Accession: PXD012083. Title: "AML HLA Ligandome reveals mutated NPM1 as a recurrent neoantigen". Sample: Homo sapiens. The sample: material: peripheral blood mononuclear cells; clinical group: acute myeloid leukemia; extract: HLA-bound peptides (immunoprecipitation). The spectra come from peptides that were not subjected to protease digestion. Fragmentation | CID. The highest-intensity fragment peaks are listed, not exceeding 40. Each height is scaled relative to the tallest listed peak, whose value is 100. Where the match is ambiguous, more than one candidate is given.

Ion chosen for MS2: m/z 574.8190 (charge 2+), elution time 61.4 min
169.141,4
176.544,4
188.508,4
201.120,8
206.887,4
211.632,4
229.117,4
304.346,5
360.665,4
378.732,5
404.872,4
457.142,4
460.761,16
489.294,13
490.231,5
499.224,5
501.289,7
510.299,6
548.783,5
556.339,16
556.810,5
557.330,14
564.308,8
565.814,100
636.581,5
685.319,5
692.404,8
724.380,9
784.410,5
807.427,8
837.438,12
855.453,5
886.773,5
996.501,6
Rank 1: EVLDKAQAKF
Confidence: 99%
Bond coverage: 7 of 9
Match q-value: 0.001
From protein: E3 ubiquitin-protein ligase TRIM8 (TRIM8, Q9BZR9)
Neutral mass: 1147.623 Da
Marked peaks:
169.141,4 [n/a]
176.544,4 [n/a]
188.508,4 [n/a]
201.120,8 [a2]
206.887,4 [n/a]
211.632,4 [n/a]
229.117,4 [b2]
304.346,5 [n/a]
360.665,4 [n/a]
378.732,5 [n/a]
404.872,4 [n/a]
457.142,4 [n/a]
460.761,16 [y8++]
489.294,13 [n/a]
490.231,5 [n/a]
499.224,5 [n/a]
501.289,7 [y9-H2O++]
510.299,6 [y9++]
548.783,5 [n/a]
556.339,16 [n/a]
556.810,5 [n/a]
557.330,14 [n/a]
564.308,8 [y5]
565.814,100 [precursor-H2O++]
636.581,5 [n/a]
685.319,5 [n/a]
692.404,8 [y6]
724.380,9 [n/a]
784.410,5 [b7]
807.427,8 [y7]
837.438,12 [b8-H2O]
855.453,5 [b8]
886.773,5 [n/a]
996.501,6 [n/a]